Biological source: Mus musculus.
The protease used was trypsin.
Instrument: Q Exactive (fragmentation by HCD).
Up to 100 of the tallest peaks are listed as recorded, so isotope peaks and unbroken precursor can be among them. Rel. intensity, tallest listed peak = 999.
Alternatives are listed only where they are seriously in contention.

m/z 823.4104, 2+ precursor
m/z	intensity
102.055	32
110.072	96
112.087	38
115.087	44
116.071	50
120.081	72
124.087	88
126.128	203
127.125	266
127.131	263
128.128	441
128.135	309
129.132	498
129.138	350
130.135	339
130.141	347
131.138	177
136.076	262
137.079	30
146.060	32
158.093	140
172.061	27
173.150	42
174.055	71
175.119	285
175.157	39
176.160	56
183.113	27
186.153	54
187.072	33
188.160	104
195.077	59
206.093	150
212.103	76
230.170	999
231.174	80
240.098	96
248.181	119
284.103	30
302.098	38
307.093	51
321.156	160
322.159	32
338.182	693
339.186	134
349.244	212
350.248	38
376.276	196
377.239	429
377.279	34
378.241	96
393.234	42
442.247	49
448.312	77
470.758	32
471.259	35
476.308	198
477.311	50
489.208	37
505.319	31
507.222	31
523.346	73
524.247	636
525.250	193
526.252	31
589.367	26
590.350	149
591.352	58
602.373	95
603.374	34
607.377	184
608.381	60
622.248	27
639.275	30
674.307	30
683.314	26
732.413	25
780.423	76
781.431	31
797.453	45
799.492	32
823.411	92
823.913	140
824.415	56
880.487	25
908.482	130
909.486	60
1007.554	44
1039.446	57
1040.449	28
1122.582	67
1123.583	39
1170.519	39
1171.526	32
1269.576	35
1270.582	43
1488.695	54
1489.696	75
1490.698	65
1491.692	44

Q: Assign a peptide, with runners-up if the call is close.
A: [TMT6plex]-FVNW[Trp->Kynurenin]QVDGEYR
Assignment confidence: 90%
Competing matches: none close

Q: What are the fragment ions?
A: Imm-E 102.06 | Imm-R-NH3 112.09 | Imm-F 120.08 | tag reporter 126.13 | tag reporter 127.13 | tag reporter 127.13 | tag reporter 128.13 | tag reporter 128.14 | tag reporter 129.13 | tag reporter 129.14 | tag reporter 130.14 | tag reporter 130.14 | tag reporter 131.14 | Imm-Y 136.08 | Imm-Y iso1 137.08 | y1-NH3 158.09 | y1 175.12 | int GE 187.07 | whole tag 230.17 | whole tag iso1 231.17 | int DGE 302.10 | y2-NH3 321.16 | y2-NH3 iso1 322.16 | y2 338.18 | y2 iso1 339.19 | a1 349.24 | a1 iso1 350.25 | b1 377.24 | b1 iso1 378.24 | a2 448.31 | b2 476.31 | b2 iso1 477.31 | y4-NH3 507.22 | y4 524.25 | y4 iso1 525.25 | y4 iso2 526.25 | b3 590.35 | b3 iso1 591.35 | y5-NH3 622.25 | y5 639.28 | b4 780.42 | b4 iso1 781.43 | precursor^2 823.41 | precursor^2 iso1 823.91 | precursor^2 iso2 824.42 | a5 880.49 | b5 908.48 | b5 iso1 909.49 | b6 1007.55 | y8-NH3 1039.45 | y8-NH3 iso1 1040.45 | b7 1122.58 | b7 iso1 1123.58 | y9 1170.52 | y9 iso1 1171.53 | y10 1269.58 | y10 iso1 1270.58

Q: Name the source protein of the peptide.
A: Mitochondrial import receptor subunit TOM40 homolog (Tomm40, Q9QYA2), residues 185 to 195.